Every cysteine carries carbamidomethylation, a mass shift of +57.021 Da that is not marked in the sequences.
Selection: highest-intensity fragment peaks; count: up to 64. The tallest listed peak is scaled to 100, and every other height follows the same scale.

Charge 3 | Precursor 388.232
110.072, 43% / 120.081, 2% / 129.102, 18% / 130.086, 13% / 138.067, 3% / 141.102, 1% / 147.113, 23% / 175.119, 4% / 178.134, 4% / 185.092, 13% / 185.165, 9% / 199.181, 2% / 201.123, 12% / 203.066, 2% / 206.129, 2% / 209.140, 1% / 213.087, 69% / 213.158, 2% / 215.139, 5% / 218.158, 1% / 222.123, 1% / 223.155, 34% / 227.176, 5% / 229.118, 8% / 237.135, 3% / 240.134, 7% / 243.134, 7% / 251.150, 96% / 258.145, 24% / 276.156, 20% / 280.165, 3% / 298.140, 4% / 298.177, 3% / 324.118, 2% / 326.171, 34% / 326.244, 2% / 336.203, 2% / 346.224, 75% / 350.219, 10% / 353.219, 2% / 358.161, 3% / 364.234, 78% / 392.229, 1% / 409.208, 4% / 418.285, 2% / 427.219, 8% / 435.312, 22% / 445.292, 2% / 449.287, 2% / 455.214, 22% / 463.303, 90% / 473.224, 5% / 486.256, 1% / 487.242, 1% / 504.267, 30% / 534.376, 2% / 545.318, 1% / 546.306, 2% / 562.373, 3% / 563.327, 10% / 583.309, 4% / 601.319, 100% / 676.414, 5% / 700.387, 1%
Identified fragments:
147.113,y1
276.156,y2
504.267,y4
601.319,y5
700.387,y6
251.150,b2
364.234,b3
463.303,b4
562.373,b5
129.102,y1-H2O
130.086,y1-NH3
258.145,y2-H2O
486.256,y4-H2O
487.242,y4-NH3
583.309,y5-H2O
346.224,b3-H2O
445.292,b4-H2O
223.155,a2
435.312,a4
534.376,a5
185.092,int PD-CO
185.165,int LV-CO
199.181,int LL-CO
201.123,int DL-CO
213.087,int PD
213.158,int LV
215.139,int LE-CO
227.176,int LL
229.118,int DL
243.134,int LE
326.171,int PDL
326.244,int LLV
358.161,int DLE
455.214,int PDLE
110.072,immonium H
Plausible peptides:
1) HLLVVPDLEK: 99%
Mods: none; Theoretical neutral mass: 1161.6758 Da; Bond coverage: 7 of 9; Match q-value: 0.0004; Residues the ladder does not order: H1-L2, D7-L8

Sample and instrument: The study covers Spodoptera frugiperda and Trichoplusia ni. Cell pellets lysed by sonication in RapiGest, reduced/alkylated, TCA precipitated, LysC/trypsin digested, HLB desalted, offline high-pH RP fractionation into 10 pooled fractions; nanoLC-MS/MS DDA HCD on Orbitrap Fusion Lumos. Digest: trypsin. Multiply charged fragments may be listed at their singly charged m/z, since the data were charge-deconvoluted.